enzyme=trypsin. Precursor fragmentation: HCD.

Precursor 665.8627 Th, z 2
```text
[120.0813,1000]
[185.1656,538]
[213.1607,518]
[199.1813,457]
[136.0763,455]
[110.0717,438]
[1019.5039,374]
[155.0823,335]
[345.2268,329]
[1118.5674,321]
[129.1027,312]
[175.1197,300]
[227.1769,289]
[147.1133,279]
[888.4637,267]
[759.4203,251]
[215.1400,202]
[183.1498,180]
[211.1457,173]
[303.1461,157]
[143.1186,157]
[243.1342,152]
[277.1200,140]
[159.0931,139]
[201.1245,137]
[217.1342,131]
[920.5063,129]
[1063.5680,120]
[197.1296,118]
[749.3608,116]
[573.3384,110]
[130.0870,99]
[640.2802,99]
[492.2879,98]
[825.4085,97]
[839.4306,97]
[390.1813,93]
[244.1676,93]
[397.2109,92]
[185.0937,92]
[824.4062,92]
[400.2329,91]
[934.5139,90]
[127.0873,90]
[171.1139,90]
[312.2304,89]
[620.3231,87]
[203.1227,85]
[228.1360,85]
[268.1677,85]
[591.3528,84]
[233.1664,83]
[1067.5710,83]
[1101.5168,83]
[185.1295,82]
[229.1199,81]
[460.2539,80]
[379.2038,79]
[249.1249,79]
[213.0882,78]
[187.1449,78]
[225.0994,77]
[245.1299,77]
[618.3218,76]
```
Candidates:
#1 VLVMEWIDGIR (confidence 99%)
Calculated monoisotopic mass: 1329.7115 Da; Precursor mass error: -0.5 ppm; Matched intensity: 29%; Measured neutral mass: 1329.711 Da
Identified fragments: Imm-W at 159.0931; y1 at 175.1197; a2 at 185.1656; b2 at 213.1607; b3 at 312.2304; y3 at 345.2268; y4 at 460.2539; y5 at 573.3384; y6 at 759.4203; y7 at 888.4637; y8 at 1019.5039; y9 at 1118.5674